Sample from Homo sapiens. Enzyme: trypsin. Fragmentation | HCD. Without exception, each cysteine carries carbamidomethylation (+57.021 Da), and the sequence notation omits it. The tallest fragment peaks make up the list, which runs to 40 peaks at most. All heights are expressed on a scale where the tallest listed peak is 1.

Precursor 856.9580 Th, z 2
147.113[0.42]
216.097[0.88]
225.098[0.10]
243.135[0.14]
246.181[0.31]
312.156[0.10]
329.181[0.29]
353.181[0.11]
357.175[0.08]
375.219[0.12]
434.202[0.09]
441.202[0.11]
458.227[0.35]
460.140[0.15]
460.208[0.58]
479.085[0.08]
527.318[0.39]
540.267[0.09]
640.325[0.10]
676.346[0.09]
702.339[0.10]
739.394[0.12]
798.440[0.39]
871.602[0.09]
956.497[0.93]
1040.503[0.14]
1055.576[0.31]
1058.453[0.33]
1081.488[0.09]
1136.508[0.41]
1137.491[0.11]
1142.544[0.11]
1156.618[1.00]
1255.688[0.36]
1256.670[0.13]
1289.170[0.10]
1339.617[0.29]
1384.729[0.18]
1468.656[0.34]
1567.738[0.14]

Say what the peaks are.
147.113 [y1], 246.181 [y2], 527.318 [y5], 798.440 [y8], 956.497 [y10], 1055.576 [y11], 1156.618 [y12], 1255.688 [y13], 1384.729 [y14], 216.097 [b2], 329.181 [b3], 458.227 [b4], 312.156 [b3-17], 441.202 [b4-17], 540.267 [b5-17], 640.325 [b6-18], 739.394 [b7-18], 243.135 [internal IQ[+0.9840]], 357.175 [internal NIQ[+0.9840]]

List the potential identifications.
1. TNIQ[+0.9840]VTVTGPSSPSPVK, probability 99%